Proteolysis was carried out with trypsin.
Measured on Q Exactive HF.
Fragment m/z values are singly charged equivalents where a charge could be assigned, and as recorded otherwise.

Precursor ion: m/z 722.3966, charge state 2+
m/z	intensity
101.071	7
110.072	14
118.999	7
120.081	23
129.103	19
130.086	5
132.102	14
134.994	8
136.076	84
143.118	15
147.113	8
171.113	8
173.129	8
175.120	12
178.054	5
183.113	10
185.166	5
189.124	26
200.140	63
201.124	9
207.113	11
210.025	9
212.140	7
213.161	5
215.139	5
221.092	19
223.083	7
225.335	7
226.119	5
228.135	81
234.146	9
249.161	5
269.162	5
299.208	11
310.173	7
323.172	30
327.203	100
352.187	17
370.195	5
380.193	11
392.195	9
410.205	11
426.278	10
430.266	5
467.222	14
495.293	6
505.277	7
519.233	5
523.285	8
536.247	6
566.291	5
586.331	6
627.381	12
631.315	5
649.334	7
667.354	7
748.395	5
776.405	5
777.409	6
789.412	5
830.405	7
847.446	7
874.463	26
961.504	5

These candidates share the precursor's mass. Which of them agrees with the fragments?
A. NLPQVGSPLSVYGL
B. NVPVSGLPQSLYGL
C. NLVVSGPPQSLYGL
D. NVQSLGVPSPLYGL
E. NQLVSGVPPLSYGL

C, that is, NLVVSGPPQSLYGL.

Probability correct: 99%
Explained peaks: {"101.071": "immonium Q", "132.102": "y1", "136.076": "immonium Y", "171.113": "y2-18", "173.129": "SL-28 internal", "183.113": "SL-18 internal", "185.166": "LV-28 internal", "189.124": "y2", "200.140": "a2", "201.124": "SL internal", "213.161": "LV internal", "221.092": "YG internal", "226.119": "PQ internal", "228.135": "b2", "299.208": "a3", "310.173": "b3-17", "323.172": "PPQ internal", "327.203": "b3", "352.187": "y3", "380.193": "GPPQ internal", "410.205": "PPQS internal", "495.293": "b5-18", "523.285": "PPQSL internal", "777.409": "y7", "874.463": "y8", "961.504": "b10-18"}